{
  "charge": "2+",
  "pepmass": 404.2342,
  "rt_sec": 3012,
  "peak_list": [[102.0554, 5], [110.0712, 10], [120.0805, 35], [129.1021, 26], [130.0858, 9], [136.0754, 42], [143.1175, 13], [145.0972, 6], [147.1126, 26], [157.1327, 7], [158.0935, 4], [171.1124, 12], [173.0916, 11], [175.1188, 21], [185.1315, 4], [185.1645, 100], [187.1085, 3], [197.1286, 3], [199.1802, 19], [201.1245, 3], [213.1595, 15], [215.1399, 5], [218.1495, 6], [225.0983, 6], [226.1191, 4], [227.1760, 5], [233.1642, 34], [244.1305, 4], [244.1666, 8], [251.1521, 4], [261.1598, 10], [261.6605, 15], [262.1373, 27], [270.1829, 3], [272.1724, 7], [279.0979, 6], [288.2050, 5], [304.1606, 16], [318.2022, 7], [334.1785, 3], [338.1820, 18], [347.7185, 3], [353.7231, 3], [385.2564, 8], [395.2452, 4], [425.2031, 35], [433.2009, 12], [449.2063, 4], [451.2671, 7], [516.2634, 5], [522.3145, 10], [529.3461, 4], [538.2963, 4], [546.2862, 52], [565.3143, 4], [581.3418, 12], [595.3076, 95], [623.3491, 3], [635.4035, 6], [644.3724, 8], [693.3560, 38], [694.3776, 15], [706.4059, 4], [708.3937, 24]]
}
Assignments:
ion	m/z
y1-H2O	129.10
y1-NH3	130.09
immonium Y	136.08
internal IG-CO	143.12
y1	147.11
internal IG	171.11
a2	185.16
b2	213.16
y2-H2O	244.13
y2	262.14
b3	270.18
internal YD	279.10
internal GIY	334.18
y3	425.20
internal GIYD	449.21
y5	595.31
y6	708.39
Ranking:
  VIGIYDK (99%)
Modifications: none
Share of listed intensity explained: 48%
Cleavages seen: 6 of 6
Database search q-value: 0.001
Residues whose order the peaks leave open: none

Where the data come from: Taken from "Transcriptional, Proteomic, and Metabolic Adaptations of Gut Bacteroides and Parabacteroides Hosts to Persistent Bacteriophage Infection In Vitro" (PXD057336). Proteins were subjected to digestion with trypsin. MS2 spectra: HCD, acquired on Orbitrap Exploris 480.